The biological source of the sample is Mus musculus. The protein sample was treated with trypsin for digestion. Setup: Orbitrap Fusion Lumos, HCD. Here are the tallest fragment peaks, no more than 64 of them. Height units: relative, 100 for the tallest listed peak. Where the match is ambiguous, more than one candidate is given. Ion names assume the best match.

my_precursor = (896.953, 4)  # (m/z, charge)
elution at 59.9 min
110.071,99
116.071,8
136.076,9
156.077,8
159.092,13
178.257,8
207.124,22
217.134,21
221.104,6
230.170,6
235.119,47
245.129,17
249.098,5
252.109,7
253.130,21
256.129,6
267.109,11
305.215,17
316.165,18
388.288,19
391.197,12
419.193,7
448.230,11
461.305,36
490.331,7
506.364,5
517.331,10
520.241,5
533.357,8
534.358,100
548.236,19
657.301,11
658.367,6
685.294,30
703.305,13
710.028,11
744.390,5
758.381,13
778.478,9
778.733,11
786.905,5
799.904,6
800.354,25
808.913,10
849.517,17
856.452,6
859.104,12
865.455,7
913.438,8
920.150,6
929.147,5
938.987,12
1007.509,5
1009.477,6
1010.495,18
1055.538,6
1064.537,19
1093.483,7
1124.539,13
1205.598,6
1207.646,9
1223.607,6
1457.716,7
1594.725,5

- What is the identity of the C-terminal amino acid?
  It is proline (P).

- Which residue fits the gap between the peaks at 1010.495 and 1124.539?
  The gap amounts to 114.044; the matching residue is asparagine (N) at residue mass 114.043.

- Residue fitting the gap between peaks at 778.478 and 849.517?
  Taking the difference yields 71.039, in agreement with alanine (A), residue mass 71.037.

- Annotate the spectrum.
  y1 +P 116.07; y2 +H 253.13; y6 703.31; y7 +P 800.35; y8 +L 913.44; y9 +P 1010.50; y10 +N 1124.54; y11 +V 1223.61; y13 +PH 1457.72; b2 +TK(+304.21) 534.36; b4 +PF 778.48; b5 +A 849.52; b8 +WGD 1207.65; b11(2+) +GNH 758.38; b12(2+) +T 808.91; b13(2+) +L 865.46; b14(2+) +F 938.99; b15(2+) +H 1007.51; b16(2+) +N 1064.54; b16(3+) 710.03; b20(3+) 859.10; b22(3+) +PL 929.15; y2-18 235.12; y6-18 685.29; y11-18 1205.60; b2-17 517.33; b12-18(2+) 799.90; b13-18(2+) 856.45; b16-18(2+) 1055.54; a2 506.36; int. PF-28 217.13; int. PF 245.13; int. EH-18 249.10; int. NH 252.11; int. PTG 256.13; int. EH 267.11; int. PFA 316.17; int. PTGY 419.19; int. NPHV 448.23; int. PTGYE 548.24; int. PHVNPL 658.37; imm. H 110.07; imm. Y 136.08; imm. W 159.09; cleaved tag 305.22

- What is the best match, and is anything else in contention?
    TK(+304.21)PFAWGDGNHTLFHNPHVNPLPTGYEHP, probability 99%

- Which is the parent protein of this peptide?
  Cytochrome c oxidase subunit 6A2, mitochondrial (Cox6a2, P43023), residues 69 to 97.